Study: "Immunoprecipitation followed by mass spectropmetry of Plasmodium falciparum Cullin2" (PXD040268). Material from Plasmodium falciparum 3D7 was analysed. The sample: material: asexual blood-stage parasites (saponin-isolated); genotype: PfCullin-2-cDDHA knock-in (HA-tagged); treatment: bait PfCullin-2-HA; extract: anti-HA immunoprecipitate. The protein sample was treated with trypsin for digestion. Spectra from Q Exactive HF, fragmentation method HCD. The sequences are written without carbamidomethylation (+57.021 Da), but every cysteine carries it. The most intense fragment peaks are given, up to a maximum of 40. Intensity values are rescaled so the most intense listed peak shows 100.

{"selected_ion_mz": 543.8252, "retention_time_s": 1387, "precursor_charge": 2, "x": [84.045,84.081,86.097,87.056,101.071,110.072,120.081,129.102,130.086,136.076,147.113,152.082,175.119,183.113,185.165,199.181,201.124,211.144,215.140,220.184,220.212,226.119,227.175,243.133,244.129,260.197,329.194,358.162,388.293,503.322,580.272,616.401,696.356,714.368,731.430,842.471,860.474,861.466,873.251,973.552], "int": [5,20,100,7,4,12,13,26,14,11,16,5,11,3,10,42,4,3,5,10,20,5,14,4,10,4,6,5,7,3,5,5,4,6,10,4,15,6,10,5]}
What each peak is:
immonium E-H2O	84.045
immonium K-NH3	84.081
immonium L/I	86.097
y1-H2O	129.102
y1-NH3	130.086
y1	147.113
a2	199.181
internal-LE-CO	215.140
b2	227.175
internal-LE	243.133
internal-DK	244.129
y2	260.197
internal-LED	358.162
y3	388.293
y4	503.322
y5	616.401
y6	731.430
y7-H2O	842.471
y7	860.474
y8	973.552
Call: LLEDIDKIK
How sure: high
Next best: none
Formula: C49H87N11O16; Calculated monoisotopic mass: 1085.6332 Da; Matched intensity: 67%; Bond coverage: 8 of 8; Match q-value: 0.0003; Measured neutral mass: 1085.636 Da